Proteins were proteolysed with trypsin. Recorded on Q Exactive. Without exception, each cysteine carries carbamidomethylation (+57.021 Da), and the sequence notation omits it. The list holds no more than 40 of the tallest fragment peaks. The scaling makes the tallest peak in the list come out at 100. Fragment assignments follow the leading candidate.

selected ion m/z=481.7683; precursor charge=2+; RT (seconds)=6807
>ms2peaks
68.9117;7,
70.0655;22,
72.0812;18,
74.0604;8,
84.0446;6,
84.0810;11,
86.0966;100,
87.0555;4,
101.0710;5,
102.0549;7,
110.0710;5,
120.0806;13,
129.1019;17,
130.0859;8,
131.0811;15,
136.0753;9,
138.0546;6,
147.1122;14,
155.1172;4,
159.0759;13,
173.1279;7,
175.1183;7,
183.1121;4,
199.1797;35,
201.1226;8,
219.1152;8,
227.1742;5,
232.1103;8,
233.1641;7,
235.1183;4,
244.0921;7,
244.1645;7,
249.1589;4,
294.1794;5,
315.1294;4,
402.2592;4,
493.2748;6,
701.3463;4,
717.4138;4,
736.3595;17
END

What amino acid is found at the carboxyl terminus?
That is lysine (K).

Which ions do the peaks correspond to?
86.0966 (imm(L/I)), 199.1797 (a2), 129.1019 (y1-H2O), 736.3595 (y6), 147.1122 (y1), 120.0806 (imm(F)), 84.0810 (imm(K-NH3)), 130.0859 (y1-NH3), 244.0921 (internal-NE), 102.0549 (imm(E)), 84.0446 (imm(E-H2O)), 493.2748 (y4), 227.1742 (b2), 101.0710 (imm(Q)), 294.1794 (y2), 315.1294 (internal-NEA), 87.0555 (imm(N))

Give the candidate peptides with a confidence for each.
LINEAQFK
Estimated confidence: 0.99
Competing matches: none

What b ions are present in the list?
b2.

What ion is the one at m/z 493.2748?
The peak at m/z 493.2748 is y4: the last 4 residues (AQFK), charge 1+.

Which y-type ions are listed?
y1, y2, y4 and y6.

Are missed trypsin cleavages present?
Zero missed sites.